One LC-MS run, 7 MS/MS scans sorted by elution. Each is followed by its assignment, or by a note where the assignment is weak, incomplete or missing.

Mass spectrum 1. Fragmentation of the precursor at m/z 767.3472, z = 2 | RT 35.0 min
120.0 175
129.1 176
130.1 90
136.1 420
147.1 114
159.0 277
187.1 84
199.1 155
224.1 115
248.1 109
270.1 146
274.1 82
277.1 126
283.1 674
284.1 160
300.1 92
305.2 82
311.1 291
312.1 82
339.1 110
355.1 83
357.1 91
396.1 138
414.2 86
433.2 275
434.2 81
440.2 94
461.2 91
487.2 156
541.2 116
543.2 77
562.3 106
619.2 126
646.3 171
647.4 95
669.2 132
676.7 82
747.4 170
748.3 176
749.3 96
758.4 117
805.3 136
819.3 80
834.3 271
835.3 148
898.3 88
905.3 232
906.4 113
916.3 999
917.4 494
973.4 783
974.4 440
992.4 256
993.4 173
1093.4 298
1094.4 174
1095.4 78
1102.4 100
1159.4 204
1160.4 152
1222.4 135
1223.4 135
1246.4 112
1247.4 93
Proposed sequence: ESASGEPAWE[+57.0215]GAGTK
Estimated confidence: 0.60
Next best: ESASGE[+57.0215]PAWEGAGTK (prob. 0.10)
The doubt is over which residue is modified.
Fragment matches for the leading candidate:
147.1: y1+
248.1: y2+
305.2: y3+
433.2: y5+
619.2: y6+
805.3: y7+
973.4: y9+
487.2: y9++
1102.4: y10+
1159.4: y11+
1246.4: y12+
129.1: y1-H2O+
199.1: b2-H2O+
270.1: b3-H2O+
357.1: b4-H2O+
414.2: b5-H2O+
543.2: b6-H2O+
758.4: prec-H2O++
159.0: immonium W
434.2: y5+ iso1
974.4: y9+ iso1
1160.4: y11+ iso1
1247.4: y12+ iso1

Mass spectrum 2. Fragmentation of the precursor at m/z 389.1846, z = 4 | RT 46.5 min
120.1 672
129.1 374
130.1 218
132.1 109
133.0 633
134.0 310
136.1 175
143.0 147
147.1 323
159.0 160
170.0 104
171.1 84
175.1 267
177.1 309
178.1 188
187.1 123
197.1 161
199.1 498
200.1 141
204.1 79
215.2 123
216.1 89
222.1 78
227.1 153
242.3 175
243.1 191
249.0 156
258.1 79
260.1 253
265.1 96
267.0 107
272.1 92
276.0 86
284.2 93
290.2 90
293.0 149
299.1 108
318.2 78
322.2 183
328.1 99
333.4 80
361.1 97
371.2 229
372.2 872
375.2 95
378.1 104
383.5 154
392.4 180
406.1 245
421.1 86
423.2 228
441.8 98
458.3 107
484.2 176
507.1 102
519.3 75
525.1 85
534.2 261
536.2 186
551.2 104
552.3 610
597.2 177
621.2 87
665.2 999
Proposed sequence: EHEEFVWLH[+57.0215]DR
Estimated confidence: 0.75
Next best: none in contention
Fragment matches:
175.1: y1+
290.2: y2+
484.2: y3+
597.2: y4+
392.4: y5++
441.8: y6++
267.0: b2+
525.1: b4+
272.1: y2-H2O+
249.0: b2-H2O+
120.1: immonium F
159.0: immonium W

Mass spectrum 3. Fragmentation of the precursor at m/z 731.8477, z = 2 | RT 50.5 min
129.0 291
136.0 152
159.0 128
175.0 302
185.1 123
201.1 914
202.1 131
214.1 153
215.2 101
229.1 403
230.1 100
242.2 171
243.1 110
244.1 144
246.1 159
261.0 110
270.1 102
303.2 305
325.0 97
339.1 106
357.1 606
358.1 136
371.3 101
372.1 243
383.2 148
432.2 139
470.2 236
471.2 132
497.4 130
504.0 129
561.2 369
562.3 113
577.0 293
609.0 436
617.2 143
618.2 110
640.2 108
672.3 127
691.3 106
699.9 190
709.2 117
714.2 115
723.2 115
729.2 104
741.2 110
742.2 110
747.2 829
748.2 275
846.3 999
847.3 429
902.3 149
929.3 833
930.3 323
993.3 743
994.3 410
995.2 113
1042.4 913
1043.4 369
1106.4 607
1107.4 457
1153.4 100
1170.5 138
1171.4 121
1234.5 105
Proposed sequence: DLQLM[+15.9949]VE[+57.0215]EEQR
Estimated confidence: 0.65
Next best: DLQLM[+15.9949]VEE[+57.0215]EQR (prob. 0.05)
The doubt is over which residue is modified.
Fragment matches for the leading candidate:
175.0: y1+
303.2: y2+
432.2: y3+
561.2: y4+
747.2: y5+
846.3: y6+
993.3: y7+
497.4: y7++
1106.4: y8+
1234.5: y9+
229.1: b2+
357.1: b3+
470.2: b4+
617.2: b5+
902.3: b7+
729.2: y5-H2O+
339.1: b3-H2O+
201.1: a2+
358.1: b3+ iso1
562.3: y4+ iso1
748.2: y5+ iso1
847.3: y6+ iso1
994.3: y7+ iso1
1107.4: y8+ iso1

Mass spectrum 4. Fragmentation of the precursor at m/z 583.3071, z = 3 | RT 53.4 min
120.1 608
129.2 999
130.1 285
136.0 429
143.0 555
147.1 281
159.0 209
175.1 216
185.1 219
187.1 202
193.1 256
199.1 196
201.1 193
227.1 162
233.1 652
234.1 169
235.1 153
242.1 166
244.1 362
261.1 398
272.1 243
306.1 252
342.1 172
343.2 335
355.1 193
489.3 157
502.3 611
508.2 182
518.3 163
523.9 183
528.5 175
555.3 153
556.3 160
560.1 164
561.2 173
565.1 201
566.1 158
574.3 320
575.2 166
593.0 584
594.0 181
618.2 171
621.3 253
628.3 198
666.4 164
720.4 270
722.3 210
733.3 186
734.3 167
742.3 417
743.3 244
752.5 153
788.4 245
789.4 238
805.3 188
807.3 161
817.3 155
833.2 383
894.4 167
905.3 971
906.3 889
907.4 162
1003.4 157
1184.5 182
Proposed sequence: unidentified

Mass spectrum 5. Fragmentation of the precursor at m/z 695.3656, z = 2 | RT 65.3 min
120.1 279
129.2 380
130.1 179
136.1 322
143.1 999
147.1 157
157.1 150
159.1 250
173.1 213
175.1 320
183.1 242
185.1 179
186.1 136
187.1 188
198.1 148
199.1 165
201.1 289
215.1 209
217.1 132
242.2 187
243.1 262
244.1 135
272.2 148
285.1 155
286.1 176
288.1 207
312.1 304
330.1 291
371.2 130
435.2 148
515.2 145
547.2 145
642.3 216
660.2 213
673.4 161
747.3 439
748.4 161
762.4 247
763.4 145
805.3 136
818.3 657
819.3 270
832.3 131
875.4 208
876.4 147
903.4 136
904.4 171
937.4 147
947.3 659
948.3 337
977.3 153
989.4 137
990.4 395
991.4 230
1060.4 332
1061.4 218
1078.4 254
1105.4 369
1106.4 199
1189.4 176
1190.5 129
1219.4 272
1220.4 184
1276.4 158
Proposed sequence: ISELEASID[+57.0215]SLR
Estimated confidence: 0.70
Next best: none in contention
Fragment matches:
175.1: y1+
288.1: y2+
547.2: y4+
660.2: y5+
747.3: y6+
818.3: y7+
947.3: y8+
1060.4: y9+
1189.4: y10+
1276.4: y11+
201.1: b2+
330.1: b3+
157.1: y1-H2O+
642.3: y5-H2O+
183.1: b2-H2O+
312.1: b3-H2O+
173.1: a2+
748.4: y6+ iso1
819.3: y7+ iso1
948.3: y8+ iso1
1061.4: y9+ iso1
1190.5: y10+ iso1

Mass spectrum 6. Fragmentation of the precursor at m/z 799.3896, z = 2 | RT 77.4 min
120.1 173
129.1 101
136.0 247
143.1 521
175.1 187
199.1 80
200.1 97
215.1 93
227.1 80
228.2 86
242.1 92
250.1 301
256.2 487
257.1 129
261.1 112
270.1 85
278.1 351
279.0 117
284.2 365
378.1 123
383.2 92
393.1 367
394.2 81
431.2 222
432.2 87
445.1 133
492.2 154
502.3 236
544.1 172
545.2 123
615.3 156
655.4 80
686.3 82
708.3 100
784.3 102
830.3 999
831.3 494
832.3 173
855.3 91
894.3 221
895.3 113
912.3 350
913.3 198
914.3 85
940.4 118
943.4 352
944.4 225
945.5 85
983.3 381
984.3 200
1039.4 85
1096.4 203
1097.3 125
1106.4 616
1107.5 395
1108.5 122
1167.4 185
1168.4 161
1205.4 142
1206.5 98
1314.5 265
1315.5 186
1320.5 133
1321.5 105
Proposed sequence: NYDVYLPD[+57.0215]LIC[+57.0215]R
Estimated confidence: 0.70
Next best: none in contention
Fragment matches:
175.1: y1+
830.3: y6+
943.4: y7+
1106.4: y8+
1205.4: y9+
1320.5: y10+
278.1: b2+
393.1: b3+
492.2: b4+
655.4: b5+
431.2: y3-NH3+
544.1: y4-NH3+
261.1: b2-NH3+
250.1: a2+
136.0: immonium Y
394.2: b3+ iso1
432.2: y3-NH3+ iso1
831.3: y6+ iso1
944.4: y7+ iso1
1107.5: y8+ iso1
1206.5: y9+ iso1
1321.5: y10+ iso1

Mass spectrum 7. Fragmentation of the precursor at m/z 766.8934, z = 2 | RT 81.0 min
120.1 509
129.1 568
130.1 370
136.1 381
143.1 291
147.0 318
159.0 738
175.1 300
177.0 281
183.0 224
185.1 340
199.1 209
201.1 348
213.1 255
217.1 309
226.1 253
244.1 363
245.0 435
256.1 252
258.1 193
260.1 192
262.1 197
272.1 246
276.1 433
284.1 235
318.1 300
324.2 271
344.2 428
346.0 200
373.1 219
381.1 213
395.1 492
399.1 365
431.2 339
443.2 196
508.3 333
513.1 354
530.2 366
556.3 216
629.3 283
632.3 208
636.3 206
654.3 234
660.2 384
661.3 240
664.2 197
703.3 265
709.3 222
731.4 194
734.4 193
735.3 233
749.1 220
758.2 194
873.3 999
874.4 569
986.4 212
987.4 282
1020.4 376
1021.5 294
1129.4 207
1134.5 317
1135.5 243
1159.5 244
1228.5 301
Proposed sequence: DPE[+57.0215]NFPFVVLGNK
Estimated confidence: 0.65
Next best: [+57.0215]-DPENFPFVVLGNK (prob. 0.10)
The doubt is over which residue is modified.
Fragment matches for the leading candidate:
147.0: y1+
318.1: y3+
431.2: y4+
530.2: y5+
629.3: y6+
873.3: y8+
1020.4: y9+
1134.5: y10+
709.3: y12++
213.1: b2+
399.1: b3+
513.1: b4+
660.2: b5+
129.1: y1-H2O+
381.1: b3-H2O+
986.4: b8-NH3+
185.1: a2+
632.3: a5+
120.1: immonium F
874.4: y8+ iso1
1021.5: y9+ iso1
1135.5: y10+ iso1

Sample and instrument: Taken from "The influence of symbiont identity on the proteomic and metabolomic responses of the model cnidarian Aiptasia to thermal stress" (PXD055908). The sample is from Exaiptasia diaphana. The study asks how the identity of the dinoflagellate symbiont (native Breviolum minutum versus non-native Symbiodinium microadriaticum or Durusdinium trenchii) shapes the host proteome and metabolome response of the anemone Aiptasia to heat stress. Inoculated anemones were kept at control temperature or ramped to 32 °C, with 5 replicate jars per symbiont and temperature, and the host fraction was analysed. Conditions of this sample: material: host tissue fraction (symbionts removed). Cleavage enzyme: trypsin. The instrument was Orbitrap Fusion Lumos, and the fragmentation method was HCD. Low-resolution MS/MS; allow 0.5 m/z on fragment masses.